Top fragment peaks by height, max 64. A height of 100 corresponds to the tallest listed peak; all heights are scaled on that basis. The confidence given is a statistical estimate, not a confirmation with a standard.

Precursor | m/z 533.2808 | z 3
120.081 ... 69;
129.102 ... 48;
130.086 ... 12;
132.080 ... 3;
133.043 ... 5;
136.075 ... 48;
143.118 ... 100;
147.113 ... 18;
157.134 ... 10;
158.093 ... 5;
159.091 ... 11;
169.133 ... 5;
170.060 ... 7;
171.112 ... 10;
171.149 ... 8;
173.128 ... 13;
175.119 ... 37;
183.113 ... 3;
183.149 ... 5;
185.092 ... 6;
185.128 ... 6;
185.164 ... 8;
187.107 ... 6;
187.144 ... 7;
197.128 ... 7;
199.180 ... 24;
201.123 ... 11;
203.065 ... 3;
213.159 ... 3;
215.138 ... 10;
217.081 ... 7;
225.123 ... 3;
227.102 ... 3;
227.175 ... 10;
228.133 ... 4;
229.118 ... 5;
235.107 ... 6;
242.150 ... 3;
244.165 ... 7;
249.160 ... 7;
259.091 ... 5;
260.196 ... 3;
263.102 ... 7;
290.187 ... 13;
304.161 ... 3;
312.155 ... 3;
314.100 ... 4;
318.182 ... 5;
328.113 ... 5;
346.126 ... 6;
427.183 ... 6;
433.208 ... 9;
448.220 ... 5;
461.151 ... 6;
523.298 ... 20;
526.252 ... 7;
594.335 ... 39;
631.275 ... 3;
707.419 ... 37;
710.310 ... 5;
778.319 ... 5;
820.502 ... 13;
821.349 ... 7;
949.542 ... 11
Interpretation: (+57.02)-IFDSEEILAGYKR (prob. 0.90)
Modifications: carbamidomethylation on the N-terminus
Molecular formula: C72H112N18O23
Monoisotopic mass: 1596.8148 Da
Cleavages seen: 9 of 12
Protein: Asparagine--tRNA ligase, cytoplasmic (NARS1, O43776)
Protein positions: 479-491
Taxon: Homo sapiens
Marked peaks: a1 at 143.118, imm F at 120.081, imm Y at 136.075, y5 at 594.335, y1 at 175.119, y6 at 707.419, internal IL-28 at 199.180, y4 at 523.298, a2 at 290.187, y7 at 820.502, y8 at 949.542, internal LA-28 at 157.134, b1 at 171.112, internal IL at 227.175, b3 at 433.208, internal FD at 263.102, internal SE at 217.081, internal DSEE at 461.151, internal FD-28 at 235.107, internal SEE at 346.126, internal LA at 185.128, b2 at 318.182, b6 at 778.319, internal SEE-18 at 328.113, y1-17 at 158.093, internal EE at 259.091, internal DS at 203.065, internal LAG at 242.150, b5-18 at 631.275

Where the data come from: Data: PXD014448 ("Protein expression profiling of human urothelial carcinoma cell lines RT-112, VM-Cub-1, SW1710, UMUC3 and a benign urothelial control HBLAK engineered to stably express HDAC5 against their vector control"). The biological material was derived from Homo sapiens. The peptides come from proteins digested with trypsin. These are HCD spectra acquired on Q Exactive.